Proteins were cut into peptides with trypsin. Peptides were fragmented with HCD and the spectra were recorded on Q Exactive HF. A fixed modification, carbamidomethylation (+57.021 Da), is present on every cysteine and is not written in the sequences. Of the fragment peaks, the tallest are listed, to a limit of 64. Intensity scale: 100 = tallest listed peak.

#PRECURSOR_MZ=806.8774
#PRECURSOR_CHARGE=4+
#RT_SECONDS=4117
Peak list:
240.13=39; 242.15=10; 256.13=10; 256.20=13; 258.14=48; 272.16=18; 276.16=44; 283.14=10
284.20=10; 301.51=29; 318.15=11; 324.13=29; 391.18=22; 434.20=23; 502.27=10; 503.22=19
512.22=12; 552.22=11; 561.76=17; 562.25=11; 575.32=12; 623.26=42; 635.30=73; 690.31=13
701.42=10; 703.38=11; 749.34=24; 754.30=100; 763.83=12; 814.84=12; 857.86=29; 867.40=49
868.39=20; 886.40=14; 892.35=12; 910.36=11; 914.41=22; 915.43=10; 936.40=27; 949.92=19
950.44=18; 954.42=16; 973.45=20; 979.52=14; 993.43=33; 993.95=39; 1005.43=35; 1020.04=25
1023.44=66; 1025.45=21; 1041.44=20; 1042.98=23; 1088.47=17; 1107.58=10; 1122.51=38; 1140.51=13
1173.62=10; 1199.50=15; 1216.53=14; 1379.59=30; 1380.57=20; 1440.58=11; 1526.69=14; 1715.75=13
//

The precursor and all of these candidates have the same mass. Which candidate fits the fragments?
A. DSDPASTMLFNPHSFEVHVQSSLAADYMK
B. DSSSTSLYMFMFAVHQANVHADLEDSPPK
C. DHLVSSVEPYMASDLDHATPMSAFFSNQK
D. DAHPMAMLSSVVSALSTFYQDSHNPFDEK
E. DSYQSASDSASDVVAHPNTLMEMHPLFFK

D.

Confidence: 99%
Peak assignments: 258.14 is y2-H2O; 272.16 is internal SAL; 276.16 is y2; 324.13 is b3; 391.18 is y3; 434.20 is b8++; 512.22 is b10-H2O++; 552.22 is b5; 561.76 is b11-H2O++; 623.26 is b6; 635.30 is y5; 690.31 is y11++; 749.34 is y6; 754.30 is b7; 763.83 is y12++; 857.86 is y14++; 867.40 is b8; 868.39 is y7-H2O; 886.40 is y7; 914.41 is y15++; 936.40 is b9-H2O; 949.92 is y16++; 954.42 is b9; 973.45 is y8; 993.43 is y17++; 1023.44 is b10-H2O; 1041.44 is b10; 1042.98 is y18++; 1088.47 is y9; 1122.51 is b11-H2O; 1140.51 is b11; 1199.50 is y10-NH3; 1216.53 is y10; 1379.59 is y11